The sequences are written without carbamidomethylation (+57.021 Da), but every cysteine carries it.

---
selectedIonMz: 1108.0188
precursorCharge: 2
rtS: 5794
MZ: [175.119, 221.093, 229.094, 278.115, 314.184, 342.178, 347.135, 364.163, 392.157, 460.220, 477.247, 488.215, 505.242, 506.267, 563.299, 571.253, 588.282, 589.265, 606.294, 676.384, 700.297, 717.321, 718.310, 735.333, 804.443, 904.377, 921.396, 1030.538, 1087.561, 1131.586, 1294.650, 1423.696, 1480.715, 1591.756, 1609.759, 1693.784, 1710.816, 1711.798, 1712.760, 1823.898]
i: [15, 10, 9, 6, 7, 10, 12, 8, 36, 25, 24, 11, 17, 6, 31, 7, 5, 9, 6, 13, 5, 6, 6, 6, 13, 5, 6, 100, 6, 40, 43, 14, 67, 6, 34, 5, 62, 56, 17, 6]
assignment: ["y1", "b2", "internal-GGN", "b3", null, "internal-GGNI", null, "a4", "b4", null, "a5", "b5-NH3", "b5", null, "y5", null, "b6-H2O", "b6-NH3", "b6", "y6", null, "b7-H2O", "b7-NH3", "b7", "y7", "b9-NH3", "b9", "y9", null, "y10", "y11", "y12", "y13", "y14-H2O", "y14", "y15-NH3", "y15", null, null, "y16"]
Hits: {"YGGNITEGEYTPEQIGSMLR": "99%"}
Modified residues: none | Monoisotopic mass: 2214.0263 Da | Intensity explained: 82% | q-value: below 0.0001 | Observed mass: 2214.023 Da

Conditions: The sample comes from Bombyx mori. Conditions of this sample: material: whole animal; time: pupa, day 3 post-pupation; stage: pupa. For digestion, trypsin was used. Instrument used: Orbitrap Exploris 480. Fragmentation used: HCD.